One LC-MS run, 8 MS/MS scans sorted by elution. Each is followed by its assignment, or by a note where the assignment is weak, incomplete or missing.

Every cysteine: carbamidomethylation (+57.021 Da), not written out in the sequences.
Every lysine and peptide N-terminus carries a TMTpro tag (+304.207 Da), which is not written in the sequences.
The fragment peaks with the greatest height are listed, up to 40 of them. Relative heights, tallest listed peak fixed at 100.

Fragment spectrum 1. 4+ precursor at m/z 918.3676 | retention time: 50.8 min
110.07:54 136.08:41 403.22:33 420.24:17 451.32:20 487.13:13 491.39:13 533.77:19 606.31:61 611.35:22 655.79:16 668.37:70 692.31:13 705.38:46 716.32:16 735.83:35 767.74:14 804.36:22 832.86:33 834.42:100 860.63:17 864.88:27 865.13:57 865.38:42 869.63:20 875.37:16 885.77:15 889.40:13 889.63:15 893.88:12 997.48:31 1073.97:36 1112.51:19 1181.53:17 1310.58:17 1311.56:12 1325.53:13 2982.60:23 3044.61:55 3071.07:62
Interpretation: DADVEYDS[Phospho]ESSS[Phospho]SGLGHSSDDSSSHGCK
Assignment confidence: less likely
Runners-up: DADVEYDS[Phospho]ESSSS[Phospho]GLGHSSDDSSSHGCK, less likely; DADVEYDS[Phospho]ESS[Phospho]SSGLGHSSDDSSSHGCK, less likely; DADVEYDS[Phospho]ES[Phospho]SSSGLGHSSDDSSSHGCK, less likely
Protein: Sorting nexin-10 (Snx10, Q9CWT3)
Residues: 166-193
Taxon: Mus musculus
Explained peaks (first sequence):
b5	834.42
y3	668.37
b3	606.31
immonium H	110.07
b4	705.38
immonium Y	136.08
y11^2+	735.83
y13^2+	832.86
y4^2+	403.22
b6	997.48
y2	611.35
y12^2+	804.36
y1	451.32
y7^2+	533.77
b7	1112.51
b9-98	1310.58
b1	420.24
b8-98	1181.53
y14^2+	889.40
y10^2+	692.31
precursor-98^4+	893.88

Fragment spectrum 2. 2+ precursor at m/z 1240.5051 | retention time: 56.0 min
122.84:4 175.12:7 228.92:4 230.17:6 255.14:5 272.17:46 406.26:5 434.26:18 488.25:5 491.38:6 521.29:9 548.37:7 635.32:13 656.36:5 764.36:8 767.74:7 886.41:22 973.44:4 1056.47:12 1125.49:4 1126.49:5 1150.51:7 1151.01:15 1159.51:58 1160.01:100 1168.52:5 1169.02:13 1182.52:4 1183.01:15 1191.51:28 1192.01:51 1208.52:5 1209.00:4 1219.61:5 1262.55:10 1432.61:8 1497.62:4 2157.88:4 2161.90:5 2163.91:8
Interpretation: ESYSDSM[Oxidation]HS[Phospho]YEEFSEPR
Assignment confidence: almost certain
Runners-up: none close
Modified residues: oxidation on M7 and phosphorylation on S9
Protein: Protein unc-13 homolog A (Unc13a, Q4KUS2)
Residues: 236-252
Taxon: Mus musculus
Order taken from the database: Y3-D5, M7-S9, Y10-E11, S14-E15
Explained peaks:
precursor-98^2+ isotope	1192.01
y2	272.17
precursor-98^2+	1191.51
b5	886.41
b1	434.26
y5	635.32
y8	1056.47
y10-98	1262.55
b2	521.29
y6	764.36
y1	175.12
a3	656.36
y9-98 isotope	1126.49
y4	488.25
y2-17	255.14
a1	406.26
y9-98	1125.49
b6	973.44

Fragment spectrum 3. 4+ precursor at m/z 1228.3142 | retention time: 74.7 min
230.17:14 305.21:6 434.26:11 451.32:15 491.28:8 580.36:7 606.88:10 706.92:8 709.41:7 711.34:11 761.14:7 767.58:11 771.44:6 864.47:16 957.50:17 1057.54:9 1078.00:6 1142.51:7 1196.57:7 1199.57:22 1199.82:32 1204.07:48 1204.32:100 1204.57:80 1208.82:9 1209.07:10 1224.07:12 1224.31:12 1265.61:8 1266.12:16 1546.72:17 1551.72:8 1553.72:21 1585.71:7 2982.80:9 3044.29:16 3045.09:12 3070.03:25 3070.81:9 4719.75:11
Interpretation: EGS[Phospho]SEKDEGEQEEEEGETEAEGEGEEAEAKEEK
Assignment confidence: about even
Runners-up: EGSS[Phospho]EKDEGEQEEEEGETEAEGEGEEAEAKEEK, less likely
Protein: Neurofilament medium polypeptide (Nefm, P08553)
Residues: 548-580
Taxon: Mus musculus
Explained peaks (first sequence):
y12^2+	957.50
y10^2+	864.47
y18^2+ isotope	1266.12
y1	451.32
precursor-17^4+	1224.07
precursor-17^4+ isotope	1224.31
b7^2+	711.34
b1	434.26
y5^2+	606.88
y14^2+	1057.54
y7^2+	706.92
y18^2+	1265.61
b2	491.28
y2	580.36
y3	709.41
y8^2+	771.44
intact tag	305.21

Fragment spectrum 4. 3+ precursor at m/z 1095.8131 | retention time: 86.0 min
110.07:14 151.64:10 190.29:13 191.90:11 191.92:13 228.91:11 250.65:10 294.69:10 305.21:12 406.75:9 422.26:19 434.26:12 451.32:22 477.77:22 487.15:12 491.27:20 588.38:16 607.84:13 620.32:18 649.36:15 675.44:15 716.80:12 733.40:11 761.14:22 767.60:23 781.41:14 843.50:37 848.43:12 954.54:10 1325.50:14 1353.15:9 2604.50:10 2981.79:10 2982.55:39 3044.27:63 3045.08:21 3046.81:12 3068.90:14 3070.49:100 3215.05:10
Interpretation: EADIDS[Phospho]SDES[Phospho]DVEEDVDQPSAHK
Assignment confidence: less likely
Runners-up: EADIDS[Phospho]S[Phospho]DESDVEEDVDQPSAHK, less likely; EADIDSS[Phospho]DES[Phospho]DVEEDVDQPSAHK, less likely
Protein: Cleavage and polyadenylation specificity factor subunit 2 (Cpsf2, O35218)
Residues: 414-436
Taxon: Mus musculus
Explained peaks (first sequence):
y5	843.50
y1	451.32
y6-17^2+	477.77
y5^2+	422.26
b3	620.32
y2	588.38
immonium H	110.07
intact tag	305.21
b5	848.43
b1	434.26
b4	733.40
y2^2+	294.69
y6-17	954.54

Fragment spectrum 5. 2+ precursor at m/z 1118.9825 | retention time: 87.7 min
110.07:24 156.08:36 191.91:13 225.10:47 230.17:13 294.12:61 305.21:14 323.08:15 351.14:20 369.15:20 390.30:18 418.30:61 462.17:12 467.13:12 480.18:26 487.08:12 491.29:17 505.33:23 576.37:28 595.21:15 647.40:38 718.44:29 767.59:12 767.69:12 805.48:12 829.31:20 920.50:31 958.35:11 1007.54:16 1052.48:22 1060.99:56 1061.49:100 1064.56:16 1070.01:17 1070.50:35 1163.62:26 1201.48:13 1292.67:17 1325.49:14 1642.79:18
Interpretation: ISAAASDSGVESFDEGSS[Phospho]H
Assignment confidence: highly likely
Runners-up: none close
Modified residues: phosphorylation on S18
Protein: Epidermal growth factor receptor kinase substrate 8 (Eps8, Q08509)
Residues: 803-821
Taxon: Mus musculus
Order taken from the database: S12-E15, G16-S17
Explained peaks:
b1	418.30
y2-98	225.10
b4	647.40
y1	156.08
b7	920.50
b5	718.44
b3	576.37
b10	1163.62
immonium H	110.07
b2	505.33
y4-98	369.15
a1	390.30
b11	1292.67
b8	1007.54
b9	1064.56
y2	323.08
intact tag	305.21
b6	805.48
y4	467.13

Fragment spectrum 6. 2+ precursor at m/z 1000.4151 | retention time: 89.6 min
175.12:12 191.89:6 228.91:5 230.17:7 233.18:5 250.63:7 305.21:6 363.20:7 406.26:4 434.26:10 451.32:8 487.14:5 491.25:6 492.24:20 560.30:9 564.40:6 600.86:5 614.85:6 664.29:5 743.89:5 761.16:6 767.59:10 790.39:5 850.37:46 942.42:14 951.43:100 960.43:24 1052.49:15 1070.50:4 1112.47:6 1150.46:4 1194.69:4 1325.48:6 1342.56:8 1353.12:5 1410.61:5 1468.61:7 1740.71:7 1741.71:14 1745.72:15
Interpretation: EGS[Phospho]TEFDWGDETSR
Assignment confidence: almost certain
Runners-up: none close
Modified residues: phosphorylation on S3
Protein: Protein capicua homolog (Cic, Q924A2)
Residues: 551-564
Taxon: Mus musculus
Order taken from the database: G2-S3, T4-E5, F6-D7, G9-D10, T12-S13
Explained peaks:
precursor-98^2+	951.43
y7	850.37
y4	492.24
b7-98	1052.49
y1	175.12
b1	434.26
b3-98	560.30
y11	1342.56
y3	363.20
y13-98	1468.61
y9	1112.47
intact tag	305.21
b5-98	790.39
b10-98	1410.61
y6	664.29
a1	406.26
b7	1150.46

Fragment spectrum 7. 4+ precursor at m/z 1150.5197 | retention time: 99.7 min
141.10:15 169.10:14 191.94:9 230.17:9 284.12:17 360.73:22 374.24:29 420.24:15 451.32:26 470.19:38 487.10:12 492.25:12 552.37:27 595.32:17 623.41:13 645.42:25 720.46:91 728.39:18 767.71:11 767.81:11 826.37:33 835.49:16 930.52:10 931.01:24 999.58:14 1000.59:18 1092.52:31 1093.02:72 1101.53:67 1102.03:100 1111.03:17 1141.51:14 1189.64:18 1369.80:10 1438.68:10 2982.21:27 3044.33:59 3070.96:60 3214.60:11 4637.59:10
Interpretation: S[Phospho]PEQPAESDT[Phospho]PSELELSGHGPAAEASGAAGDPADADPATK
Assignment confidence: less likely
Runners-up: S[Phospho]PEQPAES[Phospho]DTPSELELSGHGPAAEASGAAGDPADADPATK, less likely; S[Phospho]PEQPAESDTPSELELSGHGPAAEAS[Phospho]GAAGDPADADPATK, less likely; S[Phospho]PEQPAESDTPSELELS[Phospho]GHGPAAEASGAAGDPADADPATK, less likely
Explained peaks (first sequence):
y4	720.46
internal-PADAD	470.19
b4	826.37
y2	552.37
y1	451.32
y4^2+	360.73
y9	1189.64
b4-98	728.39
internal-DPA	284.12
y9^2+	595.32
y5	835.49
y3	623.41

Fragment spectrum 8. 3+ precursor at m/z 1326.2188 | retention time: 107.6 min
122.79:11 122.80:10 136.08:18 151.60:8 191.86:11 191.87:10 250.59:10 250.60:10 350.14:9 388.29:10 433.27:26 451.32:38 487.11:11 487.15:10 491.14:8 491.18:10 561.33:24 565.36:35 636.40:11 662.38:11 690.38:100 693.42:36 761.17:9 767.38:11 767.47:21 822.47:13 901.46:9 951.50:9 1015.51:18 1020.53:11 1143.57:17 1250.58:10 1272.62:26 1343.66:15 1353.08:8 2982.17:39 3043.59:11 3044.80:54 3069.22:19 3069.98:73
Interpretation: QQEPGGNQEAS[Phospho]FDYYNVSDDDDS[Phospho]EEGANK
Assignment confidence: less likely
Runners-up: QQEPGGNQEASFDYYNVS[Phospho]DDDDS[Phospho]EEGANK, less likely; QQEPGGNQEASFDY[Phospho]YNVSDDDDS[Phospho]EEGANK, less likely; QQEPGGNQEASFDYY[Phospho]NVSDDDDS[Phospho]EEGANK, less likely
Protein: Storkhead-box protein 2 (Stox2, Q499E5)
Residues: 760-788
Taxon: Mus musculus
Explained peaks (first sequence):
b3	690.38
y1	451.32
y4	693.42
y2	565.36
b1	433.27
b9	1272.62
b2	561.33
immonium Y	136.08
b7	1015.51
b8	1143.57
b10	1343.66
y5	822.47
a3	662.38
y7-98	1020.53
y3	636.40
y9-98	1250.58
b6	901.46
y6	951.50

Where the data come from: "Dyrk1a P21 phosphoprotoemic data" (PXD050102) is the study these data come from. The sample was prepared from Mus musculus. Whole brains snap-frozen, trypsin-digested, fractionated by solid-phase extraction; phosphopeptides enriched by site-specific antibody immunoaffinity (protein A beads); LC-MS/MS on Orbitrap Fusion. Conditions of this sample: material: whole brain; time: postnatal day 21; extract: phosphopeptide immunoaffinity enrichment. The digest was prepared with trypsin. Mass spectrometer: Orbitrap Fusion. Fragmentation method: HCD.